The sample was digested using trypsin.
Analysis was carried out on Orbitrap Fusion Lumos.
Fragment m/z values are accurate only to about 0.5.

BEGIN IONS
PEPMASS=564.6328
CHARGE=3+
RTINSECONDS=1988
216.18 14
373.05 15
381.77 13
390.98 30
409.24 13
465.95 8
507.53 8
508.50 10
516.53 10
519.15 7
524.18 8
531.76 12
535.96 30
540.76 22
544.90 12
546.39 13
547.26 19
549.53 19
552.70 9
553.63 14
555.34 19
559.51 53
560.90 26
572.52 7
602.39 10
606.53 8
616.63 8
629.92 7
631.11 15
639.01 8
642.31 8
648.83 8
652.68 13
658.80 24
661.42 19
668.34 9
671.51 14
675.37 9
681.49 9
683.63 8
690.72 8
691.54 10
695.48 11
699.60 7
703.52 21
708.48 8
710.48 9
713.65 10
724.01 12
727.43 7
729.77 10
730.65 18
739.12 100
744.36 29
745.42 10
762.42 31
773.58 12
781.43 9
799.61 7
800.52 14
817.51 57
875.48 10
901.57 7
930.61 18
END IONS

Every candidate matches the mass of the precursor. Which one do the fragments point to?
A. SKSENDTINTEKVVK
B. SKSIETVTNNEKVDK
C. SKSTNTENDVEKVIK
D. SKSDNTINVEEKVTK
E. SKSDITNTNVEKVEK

Candidate A.

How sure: 0.99
Marked peaks: 602.39 -> y5; 703.52 -> y6 +T; 817.51 -> y7 +N; 409.24 -> y7²⁺; 930.61 -> y8 +I; 465.95 -> y8²⁺; 516.53 -> y9²⁺ +T; 631.11 -> y11²⁺ +ND; 695.48 -> y12²⁺ +E; 739.12 -> y13²⁺ +S; 535.96 -> y14³⁺ +K; 216.18 -> b2 +SK; 661.42 -> b6; 762.42 -> b7 +T; 381.77 -> b7²⁺; 875.48 -> b8 +I; 724.01 -> b13²⁺; 773.58 -> b14²⁺ +V; 799.61 -> y7-H2O; 800.52 -> y7-NH3; 507.53 -> y9-H2O²⁺; 744.36 -> b7-H2O; 745.42 -> b7-H2O M+1